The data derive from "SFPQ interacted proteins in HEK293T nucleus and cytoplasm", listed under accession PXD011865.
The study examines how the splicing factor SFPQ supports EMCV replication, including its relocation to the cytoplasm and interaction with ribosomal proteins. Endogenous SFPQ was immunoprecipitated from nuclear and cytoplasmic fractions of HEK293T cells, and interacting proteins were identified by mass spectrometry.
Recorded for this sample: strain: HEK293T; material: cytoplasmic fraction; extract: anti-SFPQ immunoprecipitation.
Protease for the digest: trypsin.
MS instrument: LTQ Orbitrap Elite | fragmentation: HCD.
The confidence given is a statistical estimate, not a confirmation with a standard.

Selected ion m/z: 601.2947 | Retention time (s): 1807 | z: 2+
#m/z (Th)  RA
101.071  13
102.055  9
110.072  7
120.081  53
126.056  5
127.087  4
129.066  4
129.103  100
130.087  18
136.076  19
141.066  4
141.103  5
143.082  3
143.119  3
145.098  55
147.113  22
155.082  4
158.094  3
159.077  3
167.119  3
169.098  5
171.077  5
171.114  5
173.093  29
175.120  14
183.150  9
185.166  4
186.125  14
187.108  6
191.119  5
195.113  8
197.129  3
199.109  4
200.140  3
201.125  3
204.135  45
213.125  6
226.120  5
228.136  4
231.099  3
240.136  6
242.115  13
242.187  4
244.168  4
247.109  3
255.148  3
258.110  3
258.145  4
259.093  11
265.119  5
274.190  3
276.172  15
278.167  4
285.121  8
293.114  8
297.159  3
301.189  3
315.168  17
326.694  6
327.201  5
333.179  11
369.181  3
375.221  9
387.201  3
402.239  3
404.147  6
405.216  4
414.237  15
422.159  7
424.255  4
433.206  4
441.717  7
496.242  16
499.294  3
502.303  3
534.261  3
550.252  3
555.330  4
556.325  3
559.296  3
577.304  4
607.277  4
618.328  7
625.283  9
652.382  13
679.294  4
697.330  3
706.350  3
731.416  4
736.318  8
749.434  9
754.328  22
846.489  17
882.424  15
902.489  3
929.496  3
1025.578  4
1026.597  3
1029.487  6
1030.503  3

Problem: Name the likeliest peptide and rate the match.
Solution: TAFKEEYEGK - almost certain

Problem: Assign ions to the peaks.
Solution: 129.103 y1-H2O | 145.098 a2 | 120.081 imm. F | 204.135 y2 | 173.093 b2 | 147.113 y1 | 754.328 y6 | 136.076 imm. Y | 130.087 y1-NH3 | 315.168 y3-H2O | 496.242 y4 | 882.424 y7 | 276.172 int FK | 186.125 y2-H2O | 333.179 y3 | 259.093 int EE | 625.283 y5 | 102.055 imm. E | 293.114 int EY | 736.318 y6-H2O | 422.159 int EEY | 441.717 y7^2+ | 240.136 int KE-H2O | 1029.487 y8 | 187.108 y2-NH3 | 404.147 int EEY-H2O | 265.119 int EY-CO | 405.216 int FKE | 258.145 int KE | 155.082 b2-H2O | 577.304 b5 | 433.206 y7-NH3^2+ | 607.277 y5-H2O | 550.252 int KEEY | 559.296 b5-H2O | 706.350 b6 | 534.261 int FKEE | 231.099 int EE-CO

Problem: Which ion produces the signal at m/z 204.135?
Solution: m/z 204.135 represents y2, namely the last 2 residues (GK), charge 1+.

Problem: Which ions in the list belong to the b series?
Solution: b2, b5 and b6.

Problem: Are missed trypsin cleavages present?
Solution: After K4; 1 in total.

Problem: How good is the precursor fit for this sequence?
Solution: Taking 601.2904 as the calculated m/z, the error equals +7.1 ppm.